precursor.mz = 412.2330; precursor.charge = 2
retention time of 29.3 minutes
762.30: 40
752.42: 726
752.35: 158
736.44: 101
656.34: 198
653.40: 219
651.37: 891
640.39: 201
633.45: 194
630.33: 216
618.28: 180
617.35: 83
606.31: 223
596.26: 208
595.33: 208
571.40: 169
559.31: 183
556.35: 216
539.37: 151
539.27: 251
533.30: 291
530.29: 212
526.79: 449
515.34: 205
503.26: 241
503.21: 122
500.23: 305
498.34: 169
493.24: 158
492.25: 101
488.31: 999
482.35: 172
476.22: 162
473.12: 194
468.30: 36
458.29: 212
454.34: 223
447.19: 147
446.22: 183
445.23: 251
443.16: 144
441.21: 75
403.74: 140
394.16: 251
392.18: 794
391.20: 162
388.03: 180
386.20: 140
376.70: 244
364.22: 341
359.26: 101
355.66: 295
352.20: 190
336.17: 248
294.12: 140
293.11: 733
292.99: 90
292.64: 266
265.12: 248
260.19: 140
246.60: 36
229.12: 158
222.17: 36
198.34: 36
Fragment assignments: y4 = 488.31 | y5 = 651.37 | internal YEV = 392.18 | y6 = 752.42 | b4-H2O = 447.19 | y2 = 260.19 | y3 = 359.26
Ranked matches:
* ATYEVLK [firm, 99%]
Modified residues: none | Formula: C38H62N8O12 | Precursor mass error: +3.3 ppm | Share of listed intensity explained: 26% | Bonds covered: 5 of 6 | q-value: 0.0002 | Protein: 3'-5' exonuclease (CE91St7_32860, A0A076J7G2) | Position in protein: 160-166 | Residues the ladder does not order: L6-K7

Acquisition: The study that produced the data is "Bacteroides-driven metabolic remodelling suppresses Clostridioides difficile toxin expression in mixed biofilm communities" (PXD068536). organism=Phocaeicola dorei CL02T00C15. Recorded for this sample: strain: CL02T00C15; medium: SAB+ broth. For digestion, trypsin was used. These spectra were measured on timsTOF Pro.